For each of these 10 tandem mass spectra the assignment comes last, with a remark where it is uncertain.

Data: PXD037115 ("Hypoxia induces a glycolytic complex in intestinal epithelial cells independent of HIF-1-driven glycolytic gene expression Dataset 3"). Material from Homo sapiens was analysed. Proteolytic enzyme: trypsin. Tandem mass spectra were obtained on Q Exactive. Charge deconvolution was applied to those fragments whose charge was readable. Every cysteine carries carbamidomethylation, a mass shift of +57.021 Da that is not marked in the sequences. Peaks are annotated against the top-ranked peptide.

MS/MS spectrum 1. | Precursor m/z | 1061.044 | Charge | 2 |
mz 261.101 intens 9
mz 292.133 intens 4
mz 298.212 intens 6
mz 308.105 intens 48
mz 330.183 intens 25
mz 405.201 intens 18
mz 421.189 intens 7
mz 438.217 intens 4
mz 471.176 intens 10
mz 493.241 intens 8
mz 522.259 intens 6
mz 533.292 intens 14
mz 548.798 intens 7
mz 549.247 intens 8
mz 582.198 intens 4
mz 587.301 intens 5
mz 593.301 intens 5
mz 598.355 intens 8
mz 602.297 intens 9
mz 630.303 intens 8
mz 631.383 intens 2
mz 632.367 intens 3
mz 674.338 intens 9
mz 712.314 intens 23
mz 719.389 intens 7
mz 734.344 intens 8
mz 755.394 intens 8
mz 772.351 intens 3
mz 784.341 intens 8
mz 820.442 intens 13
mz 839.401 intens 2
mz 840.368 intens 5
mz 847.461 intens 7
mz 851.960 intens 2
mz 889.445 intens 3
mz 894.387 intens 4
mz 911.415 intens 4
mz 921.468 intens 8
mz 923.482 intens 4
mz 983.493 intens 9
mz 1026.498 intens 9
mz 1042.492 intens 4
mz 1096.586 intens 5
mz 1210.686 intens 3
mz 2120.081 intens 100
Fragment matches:
m/z 405.201: y3 +EEK
m/z 533.292: y4 +K
m/z 632.367: y5 +V
m/z 719.389: y6 +S
m/z 820.442: y7 +T
m/z 983.493: y8 +Y
m/z 1096.586: y9 +I
m/z 548.798: y9²⁺
m/z 308.105: b2 +FC
m/z 421.189: b3 +L
m/z 549.247: b4 +Q
m/z 712.314: b5 +Y
m/z 840.368: b7 +GA
m/z 911.415: b8 +A
m/z 894.387: b8-NH3
m/z 2120.081: prec
m/z 298.212: internal ALI
Proposed peptide: FCLQYGAALIYTSVKEEK via the M+1 peak - firm
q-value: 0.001
Protein: Cytoplasmic dynein 1 light intermediate chain 2 (DYNC1LI2, O43237)
Protein's organism: Homo sapiens
Measured neutral mass: 2120.073 Da (M+1 peak)

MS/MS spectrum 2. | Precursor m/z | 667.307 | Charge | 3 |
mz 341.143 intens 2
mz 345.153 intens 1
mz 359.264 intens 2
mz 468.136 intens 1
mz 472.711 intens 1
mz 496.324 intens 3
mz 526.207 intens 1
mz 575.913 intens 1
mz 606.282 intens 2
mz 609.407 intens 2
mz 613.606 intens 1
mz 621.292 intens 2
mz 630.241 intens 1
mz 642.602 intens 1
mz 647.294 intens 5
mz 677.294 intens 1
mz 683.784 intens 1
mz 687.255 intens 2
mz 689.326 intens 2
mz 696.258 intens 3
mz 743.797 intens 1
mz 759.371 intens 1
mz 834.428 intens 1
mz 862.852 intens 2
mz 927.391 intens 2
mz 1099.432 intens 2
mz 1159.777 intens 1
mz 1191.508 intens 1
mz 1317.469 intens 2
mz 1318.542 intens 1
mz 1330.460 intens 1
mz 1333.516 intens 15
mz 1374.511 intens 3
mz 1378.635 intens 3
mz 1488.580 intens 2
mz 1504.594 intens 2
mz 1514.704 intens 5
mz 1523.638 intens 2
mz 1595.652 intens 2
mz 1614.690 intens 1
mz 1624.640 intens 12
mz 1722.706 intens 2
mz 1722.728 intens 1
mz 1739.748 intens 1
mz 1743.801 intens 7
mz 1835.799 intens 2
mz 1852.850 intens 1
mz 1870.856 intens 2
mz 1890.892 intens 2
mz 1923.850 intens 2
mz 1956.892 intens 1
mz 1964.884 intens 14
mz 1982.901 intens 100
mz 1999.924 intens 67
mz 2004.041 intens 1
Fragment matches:
m/z 359.264: y3 +VLK
m/z 496.324: y4 +H
m/z 609.407: y5 +I
m/z 689.326: y12²⁺
m/z 1514.704: y13 +H
m/z 1743.801: y15 +TQ
m/z 472.711: b8²⁺
m/z 696.258: b12²⁺
m/z 1504.594: b13 +I
m/z 341.143: b3-NH3
m/z 677.294: b6-NH3
m/z 927.391: b8-NH3
m/z 1099.432: b10-NH3
m/z 630.241: b11-NH3²⁺
m/z 1374.511: b12-NH3
m/z 687.255: b12-H2O²⁺
m/z 743.797: b13-H2O²⁺
m/z 1624.640: b14-NH3
m/z 1722.728: b15-H2O
m/z 1835.799: b16-H2O
m/z 1999.924: prec
Proposed peptide: QQTQHAVEGDCDIHVLK + a sodium ion in place of a proton (+21.982 Da) (site open) - tentative
Measured neutral mass: 1998.899 Da

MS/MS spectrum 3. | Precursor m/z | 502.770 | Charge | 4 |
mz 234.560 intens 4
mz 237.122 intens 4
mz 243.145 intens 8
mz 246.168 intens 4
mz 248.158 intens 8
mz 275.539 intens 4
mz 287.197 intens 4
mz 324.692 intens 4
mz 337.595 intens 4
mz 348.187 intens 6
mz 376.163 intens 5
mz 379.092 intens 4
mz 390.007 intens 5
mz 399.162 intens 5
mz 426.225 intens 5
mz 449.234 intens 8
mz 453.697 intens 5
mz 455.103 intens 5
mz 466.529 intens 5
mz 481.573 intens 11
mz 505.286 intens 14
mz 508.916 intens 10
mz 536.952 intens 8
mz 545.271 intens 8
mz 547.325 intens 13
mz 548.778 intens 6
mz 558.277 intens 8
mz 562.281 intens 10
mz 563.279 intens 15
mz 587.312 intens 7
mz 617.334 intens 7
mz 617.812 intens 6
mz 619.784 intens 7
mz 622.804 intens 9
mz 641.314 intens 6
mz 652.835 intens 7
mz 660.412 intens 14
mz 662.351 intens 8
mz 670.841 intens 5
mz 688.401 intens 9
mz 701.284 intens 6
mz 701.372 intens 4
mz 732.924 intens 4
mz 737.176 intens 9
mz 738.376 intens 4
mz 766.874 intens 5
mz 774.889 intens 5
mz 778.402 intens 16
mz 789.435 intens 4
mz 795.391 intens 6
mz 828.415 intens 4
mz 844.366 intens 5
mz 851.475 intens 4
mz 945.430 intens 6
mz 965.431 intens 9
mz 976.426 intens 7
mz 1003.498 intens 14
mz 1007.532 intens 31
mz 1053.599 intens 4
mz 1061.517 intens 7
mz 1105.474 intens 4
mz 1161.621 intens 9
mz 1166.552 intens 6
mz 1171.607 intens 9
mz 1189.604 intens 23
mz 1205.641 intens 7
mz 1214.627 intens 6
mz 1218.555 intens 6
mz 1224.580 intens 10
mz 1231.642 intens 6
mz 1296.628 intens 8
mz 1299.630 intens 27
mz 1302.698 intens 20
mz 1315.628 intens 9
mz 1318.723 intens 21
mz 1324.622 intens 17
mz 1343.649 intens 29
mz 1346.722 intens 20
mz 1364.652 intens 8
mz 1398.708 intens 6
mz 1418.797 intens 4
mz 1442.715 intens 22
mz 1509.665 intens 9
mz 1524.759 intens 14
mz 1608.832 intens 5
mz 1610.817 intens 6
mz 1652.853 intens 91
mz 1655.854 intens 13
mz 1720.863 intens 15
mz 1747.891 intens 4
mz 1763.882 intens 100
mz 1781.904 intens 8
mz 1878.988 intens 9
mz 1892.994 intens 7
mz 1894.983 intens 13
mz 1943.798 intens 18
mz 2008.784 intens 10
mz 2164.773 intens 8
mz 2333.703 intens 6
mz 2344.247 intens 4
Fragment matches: none
Proposed peptide: unknown
Measured neutral mass: 2007.051 Da

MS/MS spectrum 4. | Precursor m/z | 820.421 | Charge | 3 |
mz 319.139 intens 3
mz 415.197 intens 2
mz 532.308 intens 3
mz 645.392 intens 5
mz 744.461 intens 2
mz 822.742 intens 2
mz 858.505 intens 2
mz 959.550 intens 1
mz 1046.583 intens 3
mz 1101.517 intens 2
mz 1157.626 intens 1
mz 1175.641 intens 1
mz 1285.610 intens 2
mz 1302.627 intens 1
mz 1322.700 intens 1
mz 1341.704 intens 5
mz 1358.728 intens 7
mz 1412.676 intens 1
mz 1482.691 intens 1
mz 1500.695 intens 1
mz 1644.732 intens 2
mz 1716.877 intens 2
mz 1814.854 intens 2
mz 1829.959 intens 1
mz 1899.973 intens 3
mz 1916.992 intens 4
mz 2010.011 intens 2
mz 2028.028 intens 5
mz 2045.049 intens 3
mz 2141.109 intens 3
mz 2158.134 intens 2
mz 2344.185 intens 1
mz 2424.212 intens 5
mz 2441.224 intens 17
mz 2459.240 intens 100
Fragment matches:
m/z 532.308: y5
m/z 645.392: y6 +L
m/z 744.461: y7 +V
m/z 858.505: y8 +N
m/z 959.550: y9 +T
m/z 1046.583: y10 +S
m/z 1358.728: y13 +PSQ
m/z 1716.877: y16 +KDD
m/z 1829.959: y17 +L
m/z 1916.992: y18 +S
m/z 2028.028: y19 +Q[Ammonia-loss]
m/z 2141.109: y20 +I
m/z 319.139: b3 +NGF
m/z 1101.517: b10
m/z 1285.610: b12 +PS
m/z 1500.695: b14 +QS
m/z 1814.854: b17 +TNV
m/z 1157.626: y11-NH3
m/z 1341.704: y13-NH3
m/z 1899.973: y18-NH3
m/z 2010.011: y19-H2O
m/z 415.197: b4-NH3
m/z 1482.691: b14-H2O
m/z 2459.240: prec
Proposed peptide: NGFIQ[Ammonia-loss]SLKDDPSQSTNVLGEAKK - tentative; alternatively N[Ammonia-loss]GFIQSLKDDPSQSTNVLGEAKK - speculative
Measured neutral mass: 2458.241 Da

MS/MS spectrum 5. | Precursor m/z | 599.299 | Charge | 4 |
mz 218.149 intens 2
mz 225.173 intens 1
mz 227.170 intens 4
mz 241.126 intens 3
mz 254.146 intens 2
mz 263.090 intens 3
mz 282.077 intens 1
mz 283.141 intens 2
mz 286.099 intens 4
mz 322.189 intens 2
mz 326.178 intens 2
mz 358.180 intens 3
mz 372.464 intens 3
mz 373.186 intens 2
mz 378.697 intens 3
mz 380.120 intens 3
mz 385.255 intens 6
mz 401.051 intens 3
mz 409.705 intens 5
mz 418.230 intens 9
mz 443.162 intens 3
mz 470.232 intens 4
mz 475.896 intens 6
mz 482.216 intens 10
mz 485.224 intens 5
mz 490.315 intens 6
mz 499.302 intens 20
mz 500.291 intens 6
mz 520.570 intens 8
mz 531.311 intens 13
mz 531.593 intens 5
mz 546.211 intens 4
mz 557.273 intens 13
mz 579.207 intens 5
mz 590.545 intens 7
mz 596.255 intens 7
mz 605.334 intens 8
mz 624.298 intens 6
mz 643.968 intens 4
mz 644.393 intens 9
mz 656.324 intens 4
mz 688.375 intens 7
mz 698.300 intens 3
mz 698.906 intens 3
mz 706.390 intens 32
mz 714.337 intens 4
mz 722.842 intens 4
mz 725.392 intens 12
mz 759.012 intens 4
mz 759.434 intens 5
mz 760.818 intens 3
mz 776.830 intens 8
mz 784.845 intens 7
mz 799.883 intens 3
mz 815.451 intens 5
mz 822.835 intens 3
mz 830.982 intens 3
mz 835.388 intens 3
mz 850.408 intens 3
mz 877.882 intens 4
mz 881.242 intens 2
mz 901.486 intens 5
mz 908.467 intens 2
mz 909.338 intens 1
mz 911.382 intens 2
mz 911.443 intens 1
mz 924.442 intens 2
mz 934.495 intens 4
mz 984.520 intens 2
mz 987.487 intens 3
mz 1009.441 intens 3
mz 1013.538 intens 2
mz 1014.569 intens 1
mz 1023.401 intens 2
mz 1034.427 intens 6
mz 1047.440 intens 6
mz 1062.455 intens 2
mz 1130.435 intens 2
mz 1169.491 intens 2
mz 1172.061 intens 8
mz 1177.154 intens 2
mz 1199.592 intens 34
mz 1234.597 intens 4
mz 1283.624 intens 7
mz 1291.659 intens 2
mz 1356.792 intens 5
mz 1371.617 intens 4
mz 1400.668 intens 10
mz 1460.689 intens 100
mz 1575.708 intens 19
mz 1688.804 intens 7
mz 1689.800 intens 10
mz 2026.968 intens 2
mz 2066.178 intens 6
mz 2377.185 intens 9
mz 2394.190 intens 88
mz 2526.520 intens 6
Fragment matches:
m/z 385.255: y3 +LPR
m/z 499.302: y4 +N
m/z 725.392: y6 +PE
m/z 1460.689: y12
m/z 1575.708: y13 +D
m/z 1688.804: y14 +L
m/z 605.334: b5
m/z 706.390: b6 +T
m/z 934.495: b8 +LD
m/z 656.324: b11²⁺ +PE[Cation:Ca]L
m/z 835.388: b14²⁺ +MLN
m/z 241.126: b2-NH3
m/z 500.291: b4-H2O
m/z 688.375: b6-H2O
m/z 1013.538: b9-H2O
m/z 2394.190: prec
m/z 1689.800: y14 isotope
Proposed peptide: TRLFSTLDPELMLNPENLPR + a calcium ion in place of two protons (+37.947 Da) (site open) - tentative
Measured neutral mass: 2393.167 Da

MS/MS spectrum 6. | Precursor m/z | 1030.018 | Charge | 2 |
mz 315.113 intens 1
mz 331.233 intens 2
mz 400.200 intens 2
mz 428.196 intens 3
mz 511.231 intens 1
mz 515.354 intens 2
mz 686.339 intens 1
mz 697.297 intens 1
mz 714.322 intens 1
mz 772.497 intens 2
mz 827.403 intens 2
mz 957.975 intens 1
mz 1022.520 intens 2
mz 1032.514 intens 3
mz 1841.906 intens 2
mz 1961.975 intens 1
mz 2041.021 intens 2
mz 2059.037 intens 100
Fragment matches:
m/z 331.233: y3 +IAK
m/z 515.354: y5 +AL
m/z 772.497: y7 +KE
m/z 1961.975: y18
m/z 315.113: b3 +PCG
m/z 428.196: b4 +I
m/z 714.322: b7 +TNA
m/z 827.403: b8 +L
m/z 1841.906: b17
m/z 511.231: b5-H2O
m/z 697.297: b7-NH3
m/z 400.200: a4
m/z 2059.037: prec
Proposed peptide: PCGITNALSEEDKEALIAK - good
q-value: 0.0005
Protein: Bifunctional glutamate/proline--tRNA ligase (EPRS1, P07814)
Protein's organism: Homo sapiens
Measured neutral mass: 2058.021 Da

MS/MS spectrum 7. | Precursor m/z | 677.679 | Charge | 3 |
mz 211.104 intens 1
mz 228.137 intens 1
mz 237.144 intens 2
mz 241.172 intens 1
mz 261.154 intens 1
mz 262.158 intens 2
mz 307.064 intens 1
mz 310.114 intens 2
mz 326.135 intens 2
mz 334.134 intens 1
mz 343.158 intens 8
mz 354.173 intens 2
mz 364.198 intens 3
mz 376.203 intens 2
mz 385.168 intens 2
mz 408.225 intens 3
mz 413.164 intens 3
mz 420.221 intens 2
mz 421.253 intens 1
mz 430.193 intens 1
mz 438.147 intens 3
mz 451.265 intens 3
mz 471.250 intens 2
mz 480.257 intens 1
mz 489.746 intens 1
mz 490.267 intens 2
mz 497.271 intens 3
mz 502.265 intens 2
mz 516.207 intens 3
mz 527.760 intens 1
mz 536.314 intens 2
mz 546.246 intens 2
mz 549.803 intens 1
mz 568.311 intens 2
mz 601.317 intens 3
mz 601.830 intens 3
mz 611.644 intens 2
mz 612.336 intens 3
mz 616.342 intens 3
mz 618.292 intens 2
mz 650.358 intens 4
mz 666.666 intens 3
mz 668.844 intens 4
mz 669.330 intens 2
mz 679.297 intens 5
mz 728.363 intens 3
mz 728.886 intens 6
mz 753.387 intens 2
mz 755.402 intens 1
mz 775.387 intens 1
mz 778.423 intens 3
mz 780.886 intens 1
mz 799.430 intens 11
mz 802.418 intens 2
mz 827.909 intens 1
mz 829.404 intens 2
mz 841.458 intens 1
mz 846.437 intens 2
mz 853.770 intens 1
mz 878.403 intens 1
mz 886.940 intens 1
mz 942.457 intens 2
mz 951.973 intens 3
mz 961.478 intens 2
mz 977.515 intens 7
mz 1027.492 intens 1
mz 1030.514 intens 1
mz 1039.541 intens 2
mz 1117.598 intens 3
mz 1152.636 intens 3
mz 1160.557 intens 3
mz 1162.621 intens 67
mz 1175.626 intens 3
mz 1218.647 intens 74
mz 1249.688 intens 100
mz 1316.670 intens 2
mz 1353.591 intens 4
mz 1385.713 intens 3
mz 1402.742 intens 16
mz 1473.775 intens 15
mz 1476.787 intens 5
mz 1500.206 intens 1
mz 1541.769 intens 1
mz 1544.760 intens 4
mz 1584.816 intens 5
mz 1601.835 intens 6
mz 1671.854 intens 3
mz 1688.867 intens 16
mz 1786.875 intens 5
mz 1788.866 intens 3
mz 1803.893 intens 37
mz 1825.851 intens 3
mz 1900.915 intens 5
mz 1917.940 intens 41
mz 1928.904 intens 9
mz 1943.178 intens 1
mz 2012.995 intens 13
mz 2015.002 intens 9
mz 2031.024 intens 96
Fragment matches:
m/z 261.154: y2 +NK
m/z 408.225: y3 +F
m/z 536.314: y4 +K
m/z 650.358: y5 +N
m/z 778.423: y6 +Q
m/z 977.515: y8 +AQ
m/z 1402.742: y12
m/z 1473.775: y13 +A
m/z 1601.835: y14 +Q
m/z 1688.867: y15 +S
m/z 1803.893: y16 +D
m/z 1917.940: y17 +N
m/z 228.137: b2 +LN
m/z 343.158: b3 +D
m/z 430.193: b4 +S
m/z 527.760: b10²⁺
m/z 1160.557: y10-NH3
m/z 1385.713: y12-NH3
m/z 728.886: y13-NH3²⁺
m/z 1584.816: y14-NH3
m/z 1671.854: y15-NH3
m/z 1786.875: y16-NH3
m/z 1900.915: y17-NH3
m/z 211.104: b2-NH3
m/z 326.135: b3-NH3
m/z 413.164: b4-NH3
m/z 2031.024: prec
m/z 497.271: internal PKAD[Methyl]A
Proposed peptide: LNDSQAPKAD[Methyl]AQQNKFNK - fair; alternatively LNDSQAPK[Methyl]ADAQQNKFNK - speculative
Protein: Immunoglobulin G-binding protein A (spa, P38507)
Protein's organism: Staphylococcus aureus
Measured neutral mass: 2030.015 Da

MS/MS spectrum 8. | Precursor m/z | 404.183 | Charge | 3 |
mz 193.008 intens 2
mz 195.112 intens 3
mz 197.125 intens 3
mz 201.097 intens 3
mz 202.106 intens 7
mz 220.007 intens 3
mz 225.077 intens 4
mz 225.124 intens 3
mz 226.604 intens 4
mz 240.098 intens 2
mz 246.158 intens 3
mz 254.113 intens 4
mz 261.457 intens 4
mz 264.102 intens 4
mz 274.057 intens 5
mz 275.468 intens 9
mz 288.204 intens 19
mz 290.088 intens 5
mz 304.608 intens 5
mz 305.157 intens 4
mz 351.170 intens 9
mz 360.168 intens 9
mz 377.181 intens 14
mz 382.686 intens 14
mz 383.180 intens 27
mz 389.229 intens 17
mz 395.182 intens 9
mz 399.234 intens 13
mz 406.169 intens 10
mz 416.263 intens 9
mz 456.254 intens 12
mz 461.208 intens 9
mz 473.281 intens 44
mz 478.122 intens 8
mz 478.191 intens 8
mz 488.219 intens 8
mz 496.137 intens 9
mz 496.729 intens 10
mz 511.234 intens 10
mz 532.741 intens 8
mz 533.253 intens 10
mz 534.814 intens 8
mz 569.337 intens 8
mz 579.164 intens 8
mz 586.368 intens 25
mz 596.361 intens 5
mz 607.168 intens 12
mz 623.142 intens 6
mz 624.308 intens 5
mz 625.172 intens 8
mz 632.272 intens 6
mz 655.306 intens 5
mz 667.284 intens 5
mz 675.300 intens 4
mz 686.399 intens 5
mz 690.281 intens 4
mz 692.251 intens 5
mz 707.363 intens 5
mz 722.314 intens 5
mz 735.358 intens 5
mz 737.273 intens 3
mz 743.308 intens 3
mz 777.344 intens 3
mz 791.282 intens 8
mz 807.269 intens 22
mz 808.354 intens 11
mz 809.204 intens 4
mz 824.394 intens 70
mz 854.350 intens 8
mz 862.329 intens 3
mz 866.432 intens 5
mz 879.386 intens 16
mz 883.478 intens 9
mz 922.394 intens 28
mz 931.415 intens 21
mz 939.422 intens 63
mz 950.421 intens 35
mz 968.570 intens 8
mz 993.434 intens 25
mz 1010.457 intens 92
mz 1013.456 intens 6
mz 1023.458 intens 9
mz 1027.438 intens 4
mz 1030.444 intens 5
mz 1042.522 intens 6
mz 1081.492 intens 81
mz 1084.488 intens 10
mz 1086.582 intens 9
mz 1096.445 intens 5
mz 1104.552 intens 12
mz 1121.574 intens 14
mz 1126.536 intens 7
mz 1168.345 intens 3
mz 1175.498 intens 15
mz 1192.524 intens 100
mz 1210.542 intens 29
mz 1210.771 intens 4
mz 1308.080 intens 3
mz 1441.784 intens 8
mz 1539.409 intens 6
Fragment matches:
m/z 288.204: y2 +LR
m/z 416.263: y3 +Q
m/z 473.281: y4 +G
m/z 586.368: y5 +L
m/z 377.181: y6²⁺ +E[Cation:Ca]
m/z 824.394: y7 +A
m/z 939.422: y8 +D
m/z 1010.457: y9 +A
m/z 1081.492: y10 +A
m/z 625.172: b6
m/z 399.234: y3-NH3
m/z 456.254: y4-NH3
m/z 569.337: y5-NH3
m/z 922.394: y8-NH3
m/z 461.208: y8-H2O²⁺
m/z 993.434: y9-NH3
m/z 496.729: y9-H2O²⁺
m/z 532.741: y10-NH3²⁺
m/z 254.113: b3-H2O
m/z 607.168: b6-H2O
m/z 1210.542: prec
Proposed peptide: EAADAELGQLR + a calcium ion in place of two protons (+37.947 Da) (site open) - good
Protein: Golgin subfamily A member 3 (GOLGA3, Q08378)
Protein's organism: Homo sapiens
Measured neutral mass: 1209.527 Da

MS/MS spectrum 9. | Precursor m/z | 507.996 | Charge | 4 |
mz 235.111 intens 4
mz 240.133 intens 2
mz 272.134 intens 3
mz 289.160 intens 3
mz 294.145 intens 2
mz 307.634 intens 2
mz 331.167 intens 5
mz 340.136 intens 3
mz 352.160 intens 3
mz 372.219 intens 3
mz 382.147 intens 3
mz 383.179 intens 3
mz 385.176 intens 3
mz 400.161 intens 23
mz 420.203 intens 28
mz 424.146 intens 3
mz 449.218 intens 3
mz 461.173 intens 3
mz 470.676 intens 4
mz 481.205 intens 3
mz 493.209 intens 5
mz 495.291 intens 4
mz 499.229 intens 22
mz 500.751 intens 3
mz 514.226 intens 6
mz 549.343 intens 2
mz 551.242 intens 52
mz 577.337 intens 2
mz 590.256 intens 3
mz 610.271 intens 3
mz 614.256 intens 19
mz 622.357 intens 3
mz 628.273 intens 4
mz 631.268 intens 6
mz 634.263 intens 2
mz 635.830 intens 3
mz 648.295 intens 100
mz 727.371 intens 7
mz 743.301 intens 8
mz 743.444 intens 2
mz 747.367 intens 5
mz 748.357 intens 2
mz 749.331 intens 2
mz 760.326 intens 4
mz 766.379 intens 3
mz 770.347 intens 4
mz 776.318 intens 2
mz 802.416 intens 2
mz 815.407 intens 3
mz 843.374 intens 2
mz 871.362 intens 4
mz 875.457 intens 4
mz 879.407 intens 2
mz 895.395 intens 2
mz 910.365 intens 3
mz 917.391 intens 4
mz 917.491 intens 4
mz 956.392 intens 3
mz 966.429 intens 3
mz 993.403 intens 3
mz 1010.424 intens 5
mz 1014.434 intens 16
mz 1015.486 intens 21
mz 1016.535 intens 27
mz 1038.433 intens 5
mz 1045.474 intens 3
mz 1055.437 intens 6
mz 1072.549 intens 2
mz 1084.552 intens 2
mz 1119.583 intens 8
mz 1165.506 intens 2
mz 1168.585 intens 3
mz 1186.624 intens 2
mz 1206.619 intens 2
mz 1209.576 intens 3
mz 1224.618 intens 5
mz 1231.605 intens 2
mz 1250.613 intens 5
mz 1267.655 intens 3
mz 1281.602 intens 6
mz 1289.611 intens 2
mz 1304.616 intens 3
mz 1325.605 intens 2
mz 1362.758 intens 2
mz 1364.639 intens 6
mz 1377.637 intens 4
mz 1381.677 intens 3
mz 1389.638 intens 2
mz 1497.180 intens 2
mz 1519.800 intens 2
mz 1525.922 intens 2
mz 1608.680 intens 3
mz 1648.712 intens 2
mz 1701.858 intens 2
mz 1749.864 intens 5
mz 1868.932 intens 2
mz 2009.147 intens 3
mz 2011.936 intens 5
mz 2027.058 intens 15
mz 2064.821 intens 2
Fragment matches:
m/z 289.160: y2 +NR
m/z 420.203: y3 +M
m/z 551.242: y4 +M
m/z 648.295: y5 +P
m/z 747.367: y6 +V
m/z 875.457: y7 +K
m/z 815.407: y14²⁺
m/z 400.161: b3 +DFH
m/z 499.229: b4 +V
m/z 614.256: b5 +D
m/z 307.634: b5²⁺
m/z 743.301: b6 +E
m/z 871.362: b7 +Q
m/z 1055.437: b9 +TT[Dehydrated]
m/z 1381.677: b12 +VKV
m/z 272.134: y2-NH3
m/z 631.268: y5-NH3
m/z 382.147: b3-H2O
m/z 1364.639: b12-NH3
m/z 235.111: a2
m/z 352.160: internal HVD
m/z 481.205: internal HVDE
Proposed peptide: DFHVDEQTT[Dehydrated]VKVPMMNR - tentative; alternatively DFHVDEQT[Dehydrated]TVKVPMMNR - tentative
Protein: Alpha-1-antiproteinase (SERPINA1, P34955)
Protein's organism: Bos taurus
Measured neutral mass: 2027.955 Da

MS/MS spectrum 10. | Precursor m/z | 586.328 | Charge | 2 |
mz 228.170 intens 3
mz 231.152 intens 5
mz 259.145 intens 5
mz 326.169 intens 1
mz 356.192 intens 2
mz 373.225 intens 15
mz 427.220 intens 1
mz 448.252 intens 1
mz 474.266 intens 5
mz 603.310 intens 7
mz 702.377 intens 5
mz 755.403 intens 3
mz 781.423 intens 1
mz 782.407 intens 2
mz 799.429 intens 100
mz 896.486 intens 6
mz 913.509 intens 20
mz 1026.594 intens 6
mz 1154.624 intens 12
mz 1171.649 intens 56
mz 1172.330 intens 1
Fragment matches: none
Proposed peptide: unidentified
Measured neutral mass: 1170.641 Da